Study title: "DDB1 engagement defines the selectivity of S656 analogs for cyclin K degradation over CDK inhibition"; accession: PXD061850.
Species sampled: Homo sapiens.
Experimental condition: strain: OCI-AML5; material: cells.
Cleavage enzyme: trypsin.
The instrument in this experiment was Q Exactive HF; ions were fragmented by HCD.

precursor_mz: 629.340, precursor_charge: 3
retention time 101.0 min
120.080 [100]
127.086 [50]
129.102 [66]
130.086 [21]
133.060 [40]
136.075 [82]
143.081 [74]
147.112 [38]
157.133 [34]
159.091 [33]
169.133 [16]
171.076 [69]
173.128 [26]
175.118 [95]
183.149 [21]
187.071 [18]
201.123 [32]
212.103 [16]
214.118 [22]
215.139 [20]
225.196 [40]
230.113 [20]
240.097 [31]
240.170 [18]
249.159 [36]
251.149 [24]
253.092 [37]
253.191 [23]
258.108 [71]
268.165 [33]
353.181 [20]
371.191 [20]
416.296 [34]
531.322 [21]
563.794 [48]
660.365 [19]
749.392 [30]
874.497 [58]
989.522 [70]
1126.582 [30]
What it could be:
1. [Delta:H(2)C(2)]-SGSLLYLHDTLEDIKR [0.80]
2. none of these [0.20]
Marked peaks:
175.118: y1
416.296: y3
531.322: y4
660.365: y5
874.497: y7
989.522: y8
1126.582: y9
563.794: y9++
171.076: b2
258.108: b3
371.191: b4
240.097: b3-H2O
353.181: b4-H2O
143.081: a2
230.113: a3
173.128: SL-CO internal
201.123: SL internal
215.139: TL internal
251.149: LH internal
253.092: HD internal
136.075: Imm-Y